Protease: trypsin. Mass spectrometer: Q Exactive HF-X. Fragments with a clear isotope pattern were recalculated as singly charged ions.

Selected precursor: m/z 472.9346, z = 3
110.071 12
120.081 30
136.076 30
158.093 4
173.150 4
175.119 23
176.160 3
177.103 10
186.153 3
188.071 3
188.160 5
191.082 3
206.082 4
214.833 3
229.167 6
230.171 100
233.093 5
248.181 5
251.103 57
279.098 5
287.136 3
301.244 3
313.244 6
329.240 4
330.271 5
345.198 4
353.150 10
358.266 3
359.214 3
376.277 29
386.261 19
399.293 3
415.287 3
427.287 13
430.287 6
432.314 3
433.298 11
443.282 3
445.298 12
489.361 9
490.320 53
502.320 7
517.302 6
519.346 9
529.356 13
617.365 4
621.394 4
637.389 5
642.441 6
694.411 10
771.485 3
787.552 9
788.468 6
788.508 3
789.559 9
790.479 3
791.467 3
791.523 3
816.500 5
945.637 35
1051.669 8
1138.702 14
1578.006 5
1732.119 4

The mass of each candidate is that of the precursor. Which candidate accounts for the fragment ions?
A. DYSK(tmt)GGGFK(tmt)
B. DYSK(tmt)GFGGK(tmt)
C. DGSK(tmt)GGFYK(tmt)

(B)

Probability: 0.99
Annotation:
120.08	imm. F
136.08	imm. Y
230.17	tag ion
251.10	a2
279.10	b2
358.27	y1-H2O
376.28	y1
415.29	y2-H2O
433.30	y2
490.32	y3
502.32	int SK(tmt)G
637.39	y4
694.41	y5
1051.67	y6
1138.70	y7